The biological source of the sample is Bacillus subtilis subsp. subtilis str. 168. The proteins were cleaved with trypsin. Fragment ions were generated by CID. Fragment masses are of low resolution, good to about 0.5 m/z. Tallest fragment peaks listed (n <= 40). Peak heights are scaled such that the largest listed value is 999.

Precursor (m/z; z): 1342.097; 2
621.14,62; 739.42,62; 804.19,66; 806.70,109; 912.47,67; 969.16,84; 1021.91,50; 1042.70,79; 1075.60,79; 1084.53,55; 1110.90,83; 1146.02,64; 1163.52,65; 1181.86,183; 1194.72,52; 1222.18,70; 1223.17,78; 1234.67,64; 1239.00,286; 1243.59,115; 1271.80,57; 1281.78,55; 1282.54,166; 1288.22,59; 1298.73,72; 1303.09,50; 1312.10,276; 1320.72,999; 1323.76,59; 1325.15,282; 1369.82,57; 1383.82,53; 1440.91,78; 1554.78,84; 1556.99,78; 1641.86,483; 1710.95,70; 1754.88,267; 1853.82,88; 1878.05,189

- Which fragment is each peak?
  y7 = 806.70 | b8-NH3 = 912.47 | b9 = 1042.70 | y20++ = 1110.90 | y21++ = 1146.02 | y22++ = 1181.86 | y23++ = 1239.00 | b11 = 1243.59 | y11 = 1282.54 | y12 = 1369.82 | b13-H2O = 1383.82 | y13 = 1440.91 | y14 = 1554.78 | y15 = 1641.86 | y16 = 1754.88 | y17 = 1853.82 | b17 = 1878.05

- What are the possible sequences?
  [+43.0058]-YDAANHDVISNASC[+57.0215]TTNC[+57.0215]LAPFAK, probable